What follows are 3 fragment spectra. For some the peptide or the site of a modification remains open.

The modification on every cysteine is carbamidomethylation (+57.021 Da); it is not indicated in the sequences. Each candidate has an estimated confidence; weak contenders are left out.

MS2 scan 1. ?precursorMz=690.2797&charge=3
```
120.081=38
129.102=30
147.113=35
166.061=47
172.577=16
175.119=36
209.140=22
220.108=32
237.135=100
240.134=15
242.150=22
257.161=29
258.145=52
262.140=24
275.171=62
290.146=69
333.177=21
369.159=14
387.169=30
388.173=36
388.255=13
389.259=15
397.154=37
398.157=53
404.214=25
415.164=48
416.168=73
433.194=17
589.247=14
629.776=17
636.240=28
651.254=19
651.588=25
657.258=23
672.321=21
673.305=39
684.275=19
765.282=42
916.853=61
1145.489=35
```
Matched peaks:
y1+ +R	175.12
y2+ +D	290.15
y5+ +CAD	636.24
y6+ +E	765.28
y10+	1145.49
y15++	916.85
y16+++ +H	657.26
b2+ +VH	237.14
a2+	209.14
prec-H2O+++	684.28
Peptide candidates:
- VHTECCHGD(-h2o)LLECADDR, less likely, 35%

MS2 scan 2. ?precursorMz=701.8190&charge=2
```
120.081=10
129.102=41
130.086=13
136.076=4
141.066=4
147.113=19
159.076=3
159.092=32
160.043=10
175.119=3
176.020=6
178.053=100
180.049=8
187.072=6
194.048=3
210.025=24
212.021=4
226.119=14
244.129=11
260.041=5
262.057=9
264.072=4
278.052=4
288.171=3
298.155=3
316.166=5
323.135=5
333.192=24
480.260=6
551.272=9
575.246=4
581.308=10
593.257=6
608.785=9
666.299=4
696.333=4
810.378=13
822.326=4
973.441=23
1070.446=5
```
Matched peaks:
y1+ +K	147.11
y2+ +W	333.19
y3+ +F	480.26
y4+ +T	581.31
y5+ +D	696.33
y6+ +N	810.38
y7+ +Y	973.44
y8++ +K	551.27
y9++ +D	608.79
y10++ +D	666.30
b2+ +AD	187.07
b5+ +DKY	593.26
b7+ +ND	822.33
b9+ +TF	1070.45
y1-H2O+	129.10
y1-NH3+	130.09
y2-NH3+	316.17
b5-H2O+	575.25
a2+	159.08
int. DK	244.13
F immonium	120.08
Y immonium	136.08
W immonium	159.09
Peptide candidates:
- ADDKYNDTFWK, almost certain, 99%
Modifications: none
Residues whose order the peaks leave open: none

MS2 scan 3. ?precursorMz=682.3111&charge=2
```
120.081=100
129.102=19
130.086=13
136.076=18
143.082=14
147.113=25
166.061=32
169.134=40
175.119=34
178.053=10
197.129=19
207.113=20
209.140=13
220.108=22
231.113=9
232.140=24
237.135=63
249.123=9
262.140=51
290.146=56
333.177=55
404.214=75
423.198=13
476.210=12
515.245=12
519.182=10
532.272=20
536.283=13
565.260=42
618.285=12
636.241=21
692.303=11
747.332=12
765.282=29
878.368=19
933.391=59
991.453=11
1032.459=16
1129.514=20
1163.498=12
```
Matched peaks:
y1+ +R	175.12
y2+ +G	232.14
y4+ +ED	476.21
y6+ +AA	618.29
y7+ +E	747.33
y9+ +GE	933.39
y10+ +V	1032.46
y11+ +P	1129.51
y11++	565.26
a2+	207.11
Y immonium	136.08
Peptide candidates:
- AYPVGEEAAEDGR, almost certain, 99%
Modifications: none
Residues whose order the peaks leave open: A1-Y2, G5-E6, E10-D11

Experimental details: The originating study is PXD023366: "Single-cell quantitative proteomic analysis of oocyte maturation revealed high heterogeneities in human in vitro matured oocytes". The specimen is from Homo sapiens. Single oocytes lysed in RapiGest, reduced with DTT, alkylated with iodoacetamide, digested with trypsin, desalted on StageTips; label-free LC-MS/MS on a Q Exactive HF. Sample details: material: oocyte (single cell); time: germinal vesicle stage; treatment: none (immature). Enzyme used for proteolysis: trypsin. Spectra were acquired by HCD fragmentation; the instrument was Q Exactive HF.